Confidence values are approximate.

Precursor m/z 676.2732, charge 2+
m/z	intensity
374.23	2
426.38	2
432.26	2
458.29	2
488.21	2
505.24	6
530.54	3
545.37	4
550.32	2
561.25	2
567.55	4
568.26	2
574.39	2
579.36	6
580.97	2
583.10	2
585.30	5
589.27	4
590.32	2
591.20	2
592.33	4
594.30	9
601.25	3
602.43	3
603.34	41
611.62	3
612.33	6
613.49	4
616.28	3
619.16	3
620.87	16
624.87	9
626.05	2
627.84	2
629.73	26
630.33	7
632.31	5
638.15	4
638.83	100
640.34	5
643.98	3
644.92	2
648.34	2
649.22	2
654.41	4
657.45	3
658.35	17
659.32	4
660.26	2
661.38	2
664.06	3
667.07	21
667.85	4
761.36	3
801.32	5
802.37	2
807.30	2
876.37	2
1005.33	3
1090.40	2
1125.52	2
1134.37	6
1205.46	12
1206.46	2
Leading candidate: DRWSSEDEEAAG [high]
Modifications: none
Calculated monoisotopic mass: 1350.5324 Da
Intensity explained: 55%
Bonds covered: 7 of 11
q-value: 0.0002
Order not shown by the fragments: D1-S4, D7-E8
Assigned peaks: 591.20 y6, 545.37 b4, 632.31 b5, 761.36 b6, 1005.33 b8, 1134.37 b9, 1205.46 b10, 603.34 b10++, 638.83 b11++, 594.30 b10-H2O++, 629.73 b11-H2O++, 667.07 p-H2O++, 1206.46 b10 13C

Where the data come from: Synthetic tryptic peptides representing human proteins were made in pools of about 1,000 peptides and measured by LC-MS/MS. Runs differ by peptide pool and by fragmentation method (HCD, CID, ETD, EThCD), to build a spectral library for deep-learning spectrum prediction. Experimental condition: run type: standard; material: synthetic tryptic peptide pool. Acquisition details: instrument Orbitrap Fusion ETD, fragmentation CID. MS2 resolution: low (0.5 m/z tolerance). The sample consists of synthetic peptides.